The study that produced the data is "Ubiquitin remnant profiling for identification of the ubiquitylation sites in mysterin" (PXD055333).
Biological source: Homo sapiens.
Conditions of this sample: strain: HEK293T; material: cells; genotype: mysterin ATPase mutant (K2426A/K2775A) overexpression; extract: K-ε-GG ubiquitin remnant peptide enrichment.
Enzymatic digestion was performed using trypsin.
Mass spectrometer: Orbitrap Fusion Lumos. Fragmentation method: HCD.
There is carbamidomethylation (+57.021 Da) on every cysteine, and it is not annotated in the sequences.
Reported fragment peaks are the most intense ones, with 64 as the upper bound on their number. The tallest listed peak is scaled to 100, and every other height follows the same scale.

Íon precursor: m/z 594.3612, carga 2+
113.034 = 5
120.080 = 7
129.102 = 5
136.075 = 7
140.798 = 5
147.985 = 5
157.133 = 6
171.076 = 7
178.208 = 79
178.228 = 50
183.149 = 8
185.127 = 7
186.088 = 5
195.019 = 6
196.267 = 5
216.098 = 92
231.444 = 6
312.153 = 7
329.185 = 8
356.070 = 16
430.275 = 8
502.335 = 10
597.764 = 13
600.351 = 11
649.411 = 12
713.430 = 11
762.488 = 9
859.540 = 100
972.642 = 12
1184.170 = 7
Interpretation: TNLPIFK[GG]LK
Estimated confidence: secure, 98%
Modifications: a diglycine remnant of ubiquitin on K7 | Monoisotopic mass: 1186.7074 Da | Mass error: +0.4 ppm | Explained intensity: 53% | Bonds covered: 5 of 8 | Neutral mass: 1186.708 Da
Assigned peaks: y6 859.540 | b2 216.098 | y7 972.642 | y4 649.411 | int PIFK[GG] 600.351 | y3 502.335 | y5 762.488 | b3 329.185 | y6++ 430.275 | immonium F 120.080 | b3-NH3 312.153 | y1-H2O 129.102